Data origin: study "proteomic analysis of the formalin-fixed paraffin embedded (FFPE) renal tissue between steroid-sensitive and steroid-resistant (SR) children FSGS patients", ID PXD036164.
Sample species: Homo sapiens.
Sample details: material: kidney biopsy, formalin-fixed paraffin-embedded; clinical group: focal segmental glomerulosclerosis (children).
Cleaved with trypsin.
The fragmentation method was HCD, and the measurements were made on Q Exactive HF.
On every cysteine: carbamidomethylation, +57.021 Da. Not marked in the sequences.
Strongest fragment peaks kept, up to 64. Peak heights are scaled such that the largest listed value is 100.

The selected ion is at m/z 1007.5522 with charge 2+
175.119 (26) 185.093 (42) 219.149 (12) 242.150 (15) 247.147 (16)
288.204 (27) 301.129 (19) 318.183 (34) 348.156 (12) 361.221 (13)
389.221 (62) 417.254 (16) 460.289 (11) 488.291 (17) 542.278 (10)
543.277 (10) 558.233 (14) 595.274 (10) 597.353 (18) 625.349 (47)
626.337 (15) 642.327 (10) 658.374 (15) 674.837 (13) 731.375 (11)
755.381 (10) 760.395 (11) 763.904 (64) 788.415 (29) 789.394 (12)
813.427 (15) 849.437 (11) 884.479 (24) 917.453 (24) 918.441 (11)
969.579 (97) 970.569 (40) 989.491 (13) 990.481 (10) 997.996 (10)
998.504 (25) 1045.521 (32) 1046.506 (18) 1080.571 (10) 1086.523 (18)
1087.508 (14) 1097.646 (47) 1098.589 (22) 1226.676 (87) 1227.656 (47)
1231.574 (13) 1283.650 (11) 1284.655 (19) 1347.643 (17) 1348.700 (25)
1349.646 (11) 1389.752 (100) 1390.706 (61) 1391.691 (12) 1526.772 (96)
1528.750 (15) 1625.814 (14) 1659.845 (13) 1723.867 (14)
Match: FVAAVHYEQPTIQIELR
Confidence in the match: 99%
Could also be: n/a
Calculated monoisotopic mass: 2013.0684 Da | Matched intensity: 59% | Neutral mass: 2013.090 Da | Order not shown by the fragments: F1-V2, P10-I14
Peaks accounted for:
175.119 y1
219.149 a2
242.150 internal IQ
247.147 b2
288.204 y2
301.129 internal HY
318.183 b3
389.221 b4
417.254 y3
488.291 b5
558.233 internal HYEQ
597.353 a6
625.349 b6
755.381 y12-NH3^2
763.904 y12^2
788.415 b7
813.427 y13^2
884.479 y15^2
917.453 b8
969.579 y8
1045.521 b9
1097.646 y9
1226.676 y10
1389.752 y11
1526.772 y12